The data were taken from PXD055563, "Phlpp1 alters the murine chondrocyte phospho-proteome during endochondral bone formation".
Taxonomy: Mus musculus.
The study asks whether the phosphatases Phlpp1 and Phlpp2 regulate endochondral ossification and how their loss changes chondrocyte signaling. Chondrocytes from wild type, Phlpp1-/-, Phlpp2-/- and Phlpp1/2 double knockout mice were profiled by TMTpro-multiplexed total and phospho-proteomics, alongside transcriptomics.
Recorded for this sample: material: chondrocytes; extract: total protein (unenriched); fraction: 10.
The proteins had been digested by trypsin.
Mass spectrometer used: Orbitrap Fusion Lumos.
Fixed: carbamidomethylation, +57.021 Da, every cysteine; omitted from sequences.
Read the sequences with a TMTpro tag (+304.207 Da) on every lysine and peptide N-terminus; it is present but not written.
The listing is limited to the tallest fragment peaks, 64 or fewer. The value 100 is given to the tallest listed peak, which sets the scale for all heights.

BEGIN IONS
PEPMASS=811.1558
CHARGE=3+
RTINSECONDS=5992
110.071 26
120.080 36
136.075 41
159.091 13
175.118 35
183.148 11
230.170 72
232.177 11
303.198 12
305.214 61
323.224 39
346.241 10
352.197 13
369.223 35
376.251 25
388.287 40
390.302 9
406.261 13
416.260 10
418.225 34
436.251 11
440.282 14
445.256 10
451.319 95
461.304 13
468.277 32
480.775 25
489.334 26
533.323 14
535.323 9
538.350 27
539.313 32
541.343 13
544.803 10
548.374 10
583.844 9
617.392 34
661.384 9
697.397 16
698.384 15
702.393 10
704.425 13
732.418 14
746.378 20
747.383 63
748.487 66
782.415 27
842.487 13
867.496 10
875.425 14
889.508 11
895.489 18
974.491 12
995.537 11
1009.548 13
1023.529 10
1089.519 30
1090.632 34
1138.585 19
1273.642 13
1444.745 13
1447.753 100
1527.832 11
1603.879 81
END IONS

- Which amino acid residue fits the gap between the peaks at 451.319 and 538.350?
  A difference of 87.031 is observed; it matches serine (S), residue mass 87.032.

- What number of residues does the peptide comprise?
  13 residues.

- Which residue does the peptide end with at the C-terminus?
  Lysine, K.

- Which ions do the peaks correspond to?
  [(451.319, "y1 +K"), (538.350, "y2 +S"), (748.487, "y4 +PI"), (468.277, "b1 +Y"), (539.313, "b2 +A"), (782.415, "b4 +WG"), (895.489, "b5 +L"), (1009.548, "b6 +N"), (1138.585, "b7 +E"), (842.487, "b9++ +LK"), (440.282, "a1"), (697.397, "a3"), (136.075, "Imm-Y"), (159.091, "Imm-W"), (305.214, "cleaved tag")]

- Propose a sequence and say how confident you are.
  YAWGLNELKPISK (0.99)

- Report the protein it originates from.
  Mannosyl-oligosaccharide 1,2-alpha-mannosidase IA (Man1a1, P45700), residues 215 to 227; number of other genes with the same peptide: 1.

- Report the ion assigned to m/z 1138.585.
  The ion at m/z 1138.585 is b7, corresponding to the first 7 residues (YAWGLNE), charge 1+.

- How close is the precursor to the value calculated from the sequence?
  0.0 ppm, based on a calculated m/z of 811.1558.

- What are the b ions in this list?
  b1, b2, b4, b5, b6, b7 and b9.